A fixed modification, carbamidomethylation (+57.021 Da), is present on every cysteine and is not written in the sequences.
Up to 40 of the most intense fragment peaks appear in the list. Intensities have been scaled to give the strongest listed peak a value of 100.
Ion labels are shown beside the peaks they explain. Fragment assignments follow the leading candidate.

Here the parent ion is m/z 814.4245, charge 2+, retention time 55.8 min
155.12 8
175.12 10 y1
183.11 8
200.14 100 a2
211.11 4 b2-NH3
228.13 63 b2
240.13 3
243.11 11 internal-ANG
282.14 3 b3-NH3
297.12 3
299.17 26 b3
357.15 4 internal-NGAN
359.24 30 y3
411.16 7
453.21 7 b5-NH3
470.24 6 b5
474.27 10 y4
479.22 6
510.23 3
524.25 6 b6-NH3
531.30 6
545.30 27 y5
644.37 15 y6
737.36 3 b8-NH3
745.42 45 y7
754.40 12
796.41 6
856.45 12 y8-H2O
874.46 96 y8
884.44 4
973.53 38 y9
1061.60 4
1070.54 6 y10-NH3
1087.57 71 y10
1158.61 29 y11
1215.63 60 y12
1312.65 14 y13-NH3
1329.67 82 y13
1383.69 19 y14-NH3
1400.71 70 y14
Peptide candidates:
1. NIANGANVETVADALR [0.99]
Modifications: none | Molecular formula: C67H114N22O25 | Monoisotopic mass: 1626.8325 Da | Precursor mass error: +1.2 ppm | Matched intensity: 93% | Bond coverage: 13 of 15 | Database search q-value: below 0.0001 | Protein: Non-repetitive nucleoporin (SMACR_01145, A0A8S8ZP08) | Residues: 859-874 | Taxon: Sordaria macrospora

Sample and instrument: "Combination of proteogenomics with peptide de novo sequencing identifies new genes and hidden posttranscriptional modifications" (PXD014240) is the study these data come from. Sample: Sordaria macrospora. Sample details: strain: R19027 (wild type); genotype: wild type; genome: PRJNA391581; material: mycelium; time: 7 days; medium: BMM liquid medium; method: trypsin digestion, pH 8. Peptides were generated by digestion with trypsin.